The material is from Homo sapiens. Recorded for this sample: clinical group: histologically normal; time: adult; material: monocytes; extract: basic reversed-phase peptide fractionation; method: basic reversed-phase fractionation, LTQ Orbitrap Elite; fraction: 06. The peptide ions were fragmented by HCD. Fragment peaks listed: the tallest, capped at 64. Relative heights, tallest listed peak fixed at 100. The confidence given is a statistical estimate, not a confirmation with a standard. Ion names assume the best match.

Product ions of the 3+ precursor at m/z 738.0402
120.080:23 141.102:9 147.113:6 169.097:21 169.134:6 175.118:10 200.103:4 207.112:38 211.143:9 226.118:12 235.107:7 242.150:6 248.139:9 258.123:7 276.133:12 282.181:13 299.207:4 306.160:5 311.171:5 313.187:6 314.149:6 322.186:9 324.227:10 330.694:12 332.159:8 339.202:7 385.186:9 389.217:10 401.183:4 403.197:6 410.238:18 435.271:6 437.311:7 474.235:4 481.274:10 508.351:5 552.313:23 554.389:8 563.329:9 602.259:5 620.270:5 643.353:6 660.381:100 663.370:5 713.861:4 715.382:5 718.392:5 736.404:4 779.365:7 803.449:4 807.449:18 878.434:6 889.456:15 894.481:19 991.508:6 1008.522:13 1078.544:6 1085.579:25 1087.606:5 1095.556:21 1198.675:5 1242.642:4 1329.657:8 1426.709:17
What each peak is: y1 +R at 175.118 | y2 +F at 322.186 | y3 +I at 435.271 | y4 +Q at 563.329 | y5 +P at 660.381 | y5^2+ at 330.694 | y6 +F at 807.449 | y7 +S at 894.481 | y8 +N at 1008.522 | y9 +S at 1095.556 | y11 +SF at 1329.657 | y12 +P at 1426.709 | y12^2+ at 713.861 | b2 +SF at 235.107 | b3 +P at 332.159 | b4 +A at 403.197 | b7 +IQA at 715.382 | y5-NH3 at 643.353 | b3-H2O at 314.149 | b4-H2O at 385.186 | a2 at 207.112 | internal PA-CO at 141.102 | internal PA at 169.097 | internal QA at 200.103 | internal PQ at 226.118 | internal IQ at 242.150 | internal PAI at 282.181 | internal AIQ at 313.187 | internal PQI at 339.202 | internal QIF at 389.217 | internal PAIQ at 410.238 | internal PAIQA at 481.274 | internal PAIQAA at 552.313 | internal PSFSNS at 620.270 | imm F at 120.080
Potential peptides: {"SFPAIQAAPSFSNSFPQIFR": "90%"}
PTMs: none
Elemental formula: C104H150N26O28
Calculated monoisotopic mass: 2211.1113 Da
Precursor error: -5.7 ppm
Intensity explained: 71%
Protein: Tryptophan--tRNA ligase, cytoplasmic (WARS1, P23381)
Precursor neutral mass: 2211.099 Da